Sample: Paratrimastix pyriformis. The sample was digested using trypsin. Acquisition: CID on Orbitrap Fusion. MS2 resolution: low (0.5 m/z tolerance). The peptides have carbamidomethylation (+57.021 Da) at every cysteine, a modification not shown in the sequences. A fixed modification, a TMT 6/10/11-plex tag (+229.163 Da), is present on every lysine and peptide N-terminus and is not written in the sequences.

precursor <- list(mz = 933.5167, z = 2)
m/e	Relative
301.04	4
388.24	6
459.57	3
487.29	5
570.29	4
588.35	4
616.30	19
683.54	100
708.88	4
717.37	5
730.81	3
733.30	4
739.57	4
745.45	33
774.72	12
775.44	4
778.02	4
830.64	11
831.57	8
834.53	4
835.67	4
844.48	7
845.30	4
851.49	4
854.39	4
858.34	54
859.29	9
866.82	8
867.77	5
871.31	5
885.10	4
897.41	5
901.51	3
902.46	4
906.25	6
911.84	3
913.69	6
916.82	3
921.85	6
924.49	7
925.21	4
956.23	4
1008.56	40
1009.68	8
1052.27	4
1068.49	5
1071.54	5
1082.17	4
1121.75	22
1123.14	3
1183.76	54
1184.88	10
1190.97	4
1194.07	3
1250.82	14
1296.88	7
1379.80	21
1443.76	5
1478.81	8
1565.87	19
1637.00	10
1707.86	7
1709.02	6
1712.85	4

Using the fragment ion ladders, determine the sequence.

From precursor m/z 933.5167 and charge 2+, the neutral mass comes to 1865.019 Da.

Starting from water plus a proton (19.018), the y series reads from the C-terminus:
y ion 570.29: +551.27 = an unresolved gap
y ion 683.54: +113.25 = L/I
y ion 1008.56: +325.02 = an unresolved gap
y ion 1121.75: +113.19 = L/I
y ion 1250.82: +129.07 = E
y ion 1379.80: +128.98 = E
y ion 1478.81: +99.01 = V
y ion 1565.87: +87.06 = S
The gap from the last y ion to the whole peptide (MH+) is 300.16, which corresponds to A with the terminal +229.16

b series, reading in from the N-terminus, initial value a proton (1.007):
b2 388.24: +387.23 = a gap that could be A + S, or G + T, after taking off the terminal +229.16
b3 487.29: +99.05 = V
b4 616.30: +129.01 = E
b5 745.45: +129.15 = E
b6 858.34: +112.89 = L/I
b8 1068.49: +210.15 = a gap that could be L/I + P
b9 1183.76: +115.27 = D
b10 1296.88: +113.12 = L/I
b11 1443.76: +146.88 = F
The whole peptide (MH+ - H2O) lies 404.26 above the last b ion, matching an unresolved gap

Together the steps give ASVEEL[gap 210.15]DLF[gap 404.26], with each open stretch written as its mass. L stands for leucine or isoleucine, which have the same mass.

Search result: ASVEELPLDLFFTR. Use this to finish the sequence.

Gap 210.15 -> PL (210.137)
Gap 404.26 -> FTR (404.217)
Whole peptide: calculated 1865.014 Da, measured 1865.019.

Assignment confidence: very strong, 99%
Fragment assignments: 570.29 is y4; 683.54 is y5; 1008.56 is y8; 1121.75 is y9; 1250.82 is y10; 1379.80 is y11; 1478.81 is y12; 1565.87 is y13; 388.24 is b2; 487.29 is b3; 616.30 is b4; 745.45 is b5; 858.34 is b6; 1068.49 is b8; 1183.76 is b9; 1296.88 is b10; 1443.76 is b11; 774.72 is y13-18^2+; 459.57 is a3; 588.35 is a4; 717.37 is a5; 830.64 is a6; 859.29 is b6 13C; 1009.68 is y8 13C; 1184.88 is b9 13C